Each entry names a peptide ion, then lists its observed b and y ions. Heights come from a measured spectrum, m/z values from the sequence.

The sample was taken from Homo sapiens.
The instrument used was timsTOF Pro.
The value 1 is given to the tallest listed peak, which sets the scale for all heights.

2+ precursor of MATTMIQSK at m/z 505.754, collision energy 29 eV
234.145:1.00 y2
304.133:0.61 b3
362.203:0.59 y3
405.180:0.52 b4
475.287:0.52 y4
606.328:0.53 y5
707.376:0.59 y6
808.423:0.62 y7
879.460:0.69 y8

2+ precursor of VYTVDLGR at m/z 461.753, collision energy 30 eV
232.140:0.07 y2
263.139:0.04 b2
345.224:0.15 y3
364.187:0.04 b3
460.251:0.14 y4
559.320:0.30 y5
660.367:1.00 y6
823.431:0.17 y7

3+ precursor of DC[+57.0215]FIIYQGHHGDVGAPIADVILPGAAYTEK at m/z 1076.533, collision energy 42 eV
536.217:0.40 b4
739.362:0.23 y7
836.415:0.28 y8
940.941:0.58 b17++
949.499:0.33 y9
950.507:0.19 y19++
976.460:0.59 b18++
1033.973:0.33 b19++
1062.583:0.24 y10
1083.507:0.32 b20++
1140.049:0.33 b21++
1196.591:0.46 b22++
1208.616:0.23 y24++
1276.678:0.30 y12
1557.852:1.00 y15
1670.738:0.16 b15

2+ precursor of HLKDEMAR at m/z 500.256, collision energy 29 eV
251.150:0.82 b2
506.239:1.00 y4
621.266:0.73 y5
623.315:0.53 b5
749.361:0.89 y6
862.445:0.80 y7

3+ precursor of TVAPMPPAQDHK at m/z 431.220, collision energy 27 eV
369.213:0.41 b4
396.704:0.71 y7++
500.254:1.00 b5
527.257:0.65 y4
598.294:0.43 y5
694.359:0.56 b7
695.347:0.26 y6
792.400:0.74 y7
923.440:0.31 y8

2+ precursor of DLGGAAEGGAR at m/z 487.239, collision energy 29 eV
489.242:0.59 y5
560.279:0.58 y6
688.337:0.52 y8
728.321:0.91 b9
745.359:1.00 y9
799.358:0.28 b10

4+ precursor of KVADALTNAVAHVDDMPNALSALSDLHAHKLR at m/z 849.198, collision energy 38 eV
414.235:0.33 b4
442.745:0.74 b9++
495.286:0.53 y8++
538.802:0.93 y9++
553.357:0.58 y4
596.328:0.97 b12++
598.356:0.56 b6
624.394:0.37 y5
645.862:0.84 b13++
674.378:0.72 y12++
699.404:0.60 b7
760.889:0.83 b15++
761.453:0.16 y6
766.439:0.91 y14++
826.409:0.67 b16++
874.537:0.72 y7
937.507:0.37 y17++
967.475:0.48 b19++
989.564:0.40 y8
1052.534:0.73 y19++
1054.589:0.75 b11
1067.533:1.00 b21++
1076.596:0.58 y9
1102.068:0.48 y20++
1103.052:0.67 b22++
1347.749:0.15 y12

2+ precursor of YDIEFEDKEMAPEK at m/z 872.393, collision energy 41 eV
373.208:0.90 y3
521.224:0.92 b4
575.286:0.74 y5
704.328:0.75 y6
797.335:0.50 b6
832.423:1.00 y7
912.362:0.55 b7
947.450:0.58 y8
1076.493:0.44 y9
1169.500:0.59 b9
1223.561:0.55 y10

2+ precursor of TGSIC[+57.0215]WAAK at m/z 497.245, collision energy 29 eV
475.266:0.70 y4
635.297:0.36 y5
705.302:0.71 b6
748.381:1.00 y6
835.413:0.66 y7
892.435:0.45 y8

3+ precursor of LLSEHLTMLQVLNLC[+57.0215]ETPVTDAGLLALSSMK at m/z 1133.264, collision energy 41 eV
565.301:0.35 y5
689.892:1.00 b12++
693.393:0.53 b6
701.884:0.56 y14++
749.423:0.50 y7
883.471:0.91 b15++
919.528:0.50 y9
998.516:0.77 b17++
1010.508:0.90 y19++
1038.565:0.65 b9
1105.592:0.42 y11
1166.624:0.46 b10
1206.640:0.62 y12
1268.643:0.70 b23++

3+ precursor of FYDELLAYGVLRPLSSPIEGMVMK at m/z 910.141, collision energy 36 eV
283.145:1.00 y5++
426.166:0.44 b3
668.293:0.38 b5
781.377:0.44 b6
828.962:0.57 y15++
852.414:0.65 b7
857.473:0.25 y16++
904.463:0.50 y8
939.005:0.73 y17++
974.523:0.54 y18++
1015.477:0.37 b8
1031.065:0.31 y19++
1087.607:0.82 y20++
1209.642:0.74 y22++

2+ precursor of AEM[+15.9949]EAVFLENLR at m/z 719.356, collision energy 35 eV
348.122:0.69 b3
477.165:0.47 b4
548.202:0.44 b5
644.373:0.43 y5
791.441:1.00 y6
890.509:0.49 y7
961.547:0.31 y8
1090.589:0.44 y9

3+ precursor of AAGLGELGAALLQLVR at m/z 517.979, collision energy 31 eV
274.187:0.90 y2
387.271:0.49 y3
515.330:0.84 y4
612.335:0.32 b7
628.414:0.55 y5
740.394:0.33 b9
741.498:0.84 y6
811.431:1.00 b10
812.535:0.75 y7
883.572:0.42 y8
924.515:0.91 b11
940.594:0.56 y9
1053.678:0.83 y10

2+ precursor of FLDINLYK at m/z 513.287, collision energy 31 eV
310.176:0.65 y2
423.260:0.86 y3
537.303:0.69 y4
603.314:0.55 b5
650.387:0.35 y5
765.414:1.00 y6
878.498:0.99 y7